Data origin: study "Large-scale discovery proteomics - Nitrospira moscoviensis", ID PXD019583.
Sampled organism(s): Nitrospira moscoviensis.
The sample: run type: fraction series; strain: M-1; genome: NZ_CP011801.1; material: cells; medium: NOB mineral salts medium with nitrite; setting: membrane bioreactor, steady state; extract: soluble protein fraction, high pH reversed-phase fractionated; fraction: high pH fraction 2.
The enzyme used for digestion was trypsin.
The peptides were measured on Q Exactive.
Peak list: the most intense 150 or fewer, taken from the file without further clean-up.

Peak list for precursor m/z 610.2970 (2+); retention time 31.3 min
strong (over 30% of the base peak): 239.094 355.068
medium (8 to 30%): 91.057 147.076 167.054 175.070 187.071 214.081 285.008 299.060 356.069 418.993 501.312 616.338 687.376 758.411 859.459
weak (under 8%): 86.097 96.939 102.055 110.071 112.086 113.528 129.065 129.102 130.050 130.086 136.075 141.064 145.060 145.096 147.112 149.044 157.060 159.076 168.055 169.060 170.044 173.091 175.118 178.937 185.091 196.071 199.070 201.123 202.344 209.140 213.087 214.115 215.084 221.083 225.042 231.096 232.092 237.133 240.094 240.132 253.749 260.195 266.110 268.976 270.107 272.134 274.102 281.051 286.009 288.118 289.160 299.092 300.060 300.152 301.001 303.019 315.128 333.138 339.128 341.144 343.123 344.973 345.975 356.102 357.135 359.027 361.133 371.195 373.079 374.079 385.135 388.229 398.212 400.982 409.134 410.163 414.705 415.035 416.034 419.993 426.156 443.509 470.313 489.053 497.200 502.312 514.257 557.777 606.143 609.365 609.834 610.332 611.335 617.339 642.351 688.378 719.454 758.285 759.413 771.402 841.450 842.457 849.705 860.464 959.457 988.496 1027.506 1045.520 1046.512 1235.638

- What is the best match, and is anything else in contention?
  SSGETAADLVNR (secure)

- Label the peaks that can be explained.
  687.376 is y6, 859.459 is y8, 501.312 is y4, 758.411 is y7, 214.081 is b3-H2O, 147.076 is a2, 616.338 is y5, 175.070 is b2, 175.118 is y1, 860.464 is y8 13C, 102.055 is imm(E), 388.229 is y3, 1045.520 is y10, 759.413 is y7 13C, 688.378 is y6 13C, 289.160 is y2, 502.312 is y4 13C, 157.060 is b2-H2O, 86.097 is imm(L/I), 288.118 is int. GET, 232.092 is b3, 270.107 is int. GET-H2O, 274.102 is int. SGE, 272.134 is y2-NH3, 617.339 is y5 13C, 343.123 is b4-H2O, 361.133 is b4, 1027.506 is y10-H2O, 333.138 is a4, 557.777 is y11-H2O²⁺, 300.152 is int. ADL, 371.195 is y7-NH3²⁺, 514.257 is y10-H2O²⁺, 988.496 is y9, 841.450 is y8-H2O, 112.086 is imm(R-NH3), 215.084 is b3-H2O 13C

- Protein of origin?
  Ribosomal RNA small subunit methyltransferase H (mraW, A0A0K2G7Z3), residues 123 to 134.